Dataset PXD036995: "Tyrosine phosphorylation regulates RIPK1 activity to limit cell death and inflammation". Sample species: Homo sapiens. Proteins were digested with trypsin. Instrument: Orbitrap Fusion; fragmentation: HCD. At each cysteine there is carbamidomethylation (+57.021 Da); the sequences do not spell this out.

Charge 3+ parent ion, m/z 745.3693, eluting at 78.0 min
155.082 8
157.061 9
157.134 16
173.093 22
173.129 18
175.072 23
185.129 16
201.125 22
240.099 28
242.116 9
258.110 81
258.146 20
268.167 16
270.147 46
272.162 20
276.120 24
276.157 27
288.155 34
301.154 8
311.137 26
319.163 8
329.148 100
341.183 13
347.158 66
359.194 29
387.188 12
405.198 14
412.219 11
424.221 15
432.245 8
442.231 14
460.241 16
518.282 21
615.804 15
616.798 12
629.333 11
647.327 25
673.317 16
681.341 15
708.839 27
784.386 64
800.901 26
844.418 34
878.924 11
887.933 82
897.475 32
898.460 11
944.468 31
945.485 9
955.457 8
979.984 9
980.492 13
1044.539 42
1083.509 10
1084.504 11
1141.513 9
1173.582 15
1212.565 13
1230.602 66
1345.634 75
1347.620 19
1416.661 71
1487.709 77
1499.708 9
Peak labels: 276.157 y2, 405.198 y3, 518.282 y4, 647.327 y5, 784.386 y6, 897.475 y7, 1044.539 y8, 1173.582 y9, 1230.602 y10, 615.804 y10²⁺, 1345.634 y11, 673.317 y11²⁺, 1416.661 y12, 708.839 y12²⁺, 1487.709 y13, 800.901 y14²⁺, 844.418 y15²⁺, 887.933 y16²⁺, 944.468 y17²⁺, 175.072 b2, 276.120 b3, 347.158 b4, 460.241 b5, 979.984 b19²⁺, 258.146 y2-H2O, 387.188 y3-H2O, 878.924 y16-H2O²⁺, 157.061 b2-H2O, 258.110 b3-H2O, 329.148 b4-H2O, 442.231 b5-H2O, 319.163 a4, 432.245 a5, 155.082 int. TA-H2O, 157.134 int. AI-CO, 173.093 int. TA, 173.129 int. IS-CO, 185.129 int. AI, 201.125 int. IS, 270.147 int. ISS-H2O, 272.162 int. AIS, 288.155 int. ISS, 359.194 int. AISS, 980.492 b19²⁺ iso1
Candidate peptides:
  SSTAISSIAADGEFLHELEEK - almost certain, 99%
Chemical formula: C96H152N24O37
Calculated monoisotopic mass: 2233.0750 Da
Mass error: +4.9 ppm
Explained intensity: 84%
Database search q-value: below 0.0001
Protein: Nuclear pore complex protein Nup155 (NUP155, O75694)
Position in protein: 1127-1147